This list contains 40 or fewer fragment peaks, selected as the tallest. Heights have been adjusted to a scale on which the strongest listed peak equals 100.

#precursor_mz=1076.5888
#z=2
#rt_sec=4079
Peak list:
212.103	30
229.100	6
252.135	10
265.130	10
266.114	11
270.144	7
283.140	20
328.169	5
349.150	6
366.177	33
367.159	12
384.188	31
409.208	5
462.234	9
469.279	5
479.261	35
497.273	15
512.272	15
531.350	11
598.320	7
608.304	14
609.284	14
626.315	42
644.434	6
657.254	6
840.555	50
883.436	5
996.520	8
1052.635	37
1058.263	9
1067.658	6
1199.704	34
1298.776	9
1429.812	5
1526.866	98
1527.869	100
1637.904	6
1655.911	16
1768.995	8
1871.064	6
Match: NPATLEPMVFPDPVISIAIK [99%]
Modifications: none | Calculated monoisotopic mass: 2151.1650 Da | Precursor mass error: -0.9 ppm | Share of listed intensity explained: 93% | Bond coverage: 12 of 19 | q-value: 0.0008 | Protein's organism: Synechocystis sp. | Order taken from the database: N1-P2, P11-D12, P13-V14, S16-K20
What each peak is:
* 212.103 = b2
* 229.100 = internal PM
* 252.135 = internal PAT-18
* 265.130 = b3-18
* 266.114 = b3-17
* 270.144 = internal PAT
* 283.140 = b3
* 328.169 = internal PMV
* 366.177 = b4-18
* 367.159 = b4-17
* 384.188 = b4
* 409.208 = internal PDPV
* 469.279 = a5
* 479.261 = b5-18
* 497.273 = b5
* 512.272 = internal PATLE
* 531.350 = y5
* 598.320 = a6
* 608.304 = b6-18
* 609.284 = b6-17
* 626.315 = b6
* 644.434 = y6
* 840.555 = y8
* 1052.635 = y10
* 1199.704 = y11
* 1298.776 = y12
* 1429.812 = y13
* 1526.866 = y14
* 1527.869 = y14 iso1
* 1637.904 = y15-18
* 1655.911 = y15
* 1768.995 = y16

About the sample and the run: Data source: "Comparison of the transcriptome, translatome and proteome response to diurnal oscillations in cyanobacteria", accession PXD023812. The origin of the sample is Synechocystis sp. PCC 6803 substr. GT-I. Experimental condition: strain: PCC 6803 substrain GT-I; material: cells; medium: BG-11; setting: turbidostat photobioreactor, artificial day-night light regime, 7% CO2. Peptides were produced with trypsin as the protease. Instrument: Q Exactive HF; fragmentation: HCD.